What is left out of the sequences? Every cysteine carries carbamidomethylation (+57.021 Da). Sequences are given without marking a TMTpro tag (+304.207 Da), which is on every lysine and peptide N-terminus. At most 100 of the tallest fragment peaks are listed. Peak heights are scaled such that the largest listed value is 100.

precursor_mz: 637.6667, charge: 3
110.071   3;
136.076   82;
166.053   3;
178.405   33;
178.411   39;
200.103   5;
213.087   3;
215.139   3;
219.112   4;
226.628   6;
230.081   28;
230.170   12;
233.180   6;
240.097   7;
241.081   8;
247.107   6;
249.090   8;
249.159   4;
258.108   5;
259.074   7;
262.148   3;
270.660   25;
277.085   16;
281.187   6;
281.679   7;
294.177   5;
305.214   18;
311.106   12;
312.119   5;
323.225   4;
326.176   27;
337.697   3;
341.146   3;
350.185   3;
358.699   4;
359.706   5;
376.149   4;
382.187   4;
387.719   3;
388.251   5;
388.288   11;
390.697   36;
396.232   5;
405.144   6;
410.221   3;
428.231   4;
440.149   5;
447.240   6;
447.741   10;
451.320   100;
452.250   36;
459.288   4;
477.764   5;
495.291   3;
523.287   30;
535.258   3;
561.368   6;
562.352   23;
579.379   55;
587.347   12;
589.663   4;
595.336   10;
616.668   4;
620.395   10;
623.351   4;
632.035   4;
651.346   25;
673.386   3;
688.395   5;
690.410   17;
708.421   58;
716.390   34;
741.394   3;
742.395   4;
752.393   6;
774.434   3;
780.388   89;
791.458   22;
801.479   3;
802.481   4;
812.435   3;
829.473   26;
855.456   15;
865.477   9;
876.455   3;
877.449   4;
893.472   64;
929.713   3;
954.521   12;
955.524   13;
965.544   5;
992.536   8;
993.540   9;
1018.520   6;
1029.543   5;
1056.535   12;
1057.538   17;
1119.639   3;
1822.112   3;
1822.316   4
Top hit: M[Oxidation]AQELYM[Oxidation]EQK
Probability correct: 99%
Mass error: +0.4 ppm | Explained intensity: 67% | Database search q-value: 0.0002
Fragment annotation: 451.320 = y1+, 579.379 = y2+, 708.421 = y3+, 855.456 = y4+, 428.231 = y4++, 1018.520 = y5+, 452.250 = b1+, 523.287 = b2+, 651.346 = b3+, 780.388 = b4+, 893.472 = b5+, 1056.535 = b6+, 561.368 = y2-H2O+, 562.352 = y2-NH3+, 281.679 = y2-NH3++, 690.410 = y3-H2O+, 791.458 = y4-CH4SO+, 396.232 = y4-CH4SO++, 954.521 = y5-CH4SO+, 459.288 = b2-CH4SO+, 587.347 = b3-CH4SO+, 716.390 = b4-CH4SO+, 829.473 = b5-CH4SO+, 992.536 = b6-CH4SO+, 495.291 = a2+, 623.351 = a3+, 752.393 = a4+, 865.477 = a5+, 200.103 = internal AQ, 240.097 = internal QE-H2O, 249.090 = internal M[Oxidation]E-CO, 258.108 = internal QE, 259.074 = internal M[Oxidation]E-H2O, 277.085 = internal M[Oxidation]E, 311.106 = internal YM[Oxidation], 405.144 = internal M[Oxidation]EQ, 440.149 = internal YM[Oxidation]E, 136.076 = immonium Y, 305.214 = intact tag, 955.524 = y5-CH4SO+ M+1, 993.540 = b6-CH4SO+ M+1

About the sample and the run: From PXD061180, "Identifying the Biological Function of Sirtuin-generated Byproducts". Source species: Homo sapiens. Enzyme: trypsin. Instrument: Orbitrap Fusion Lumos (fragmentation by HCD).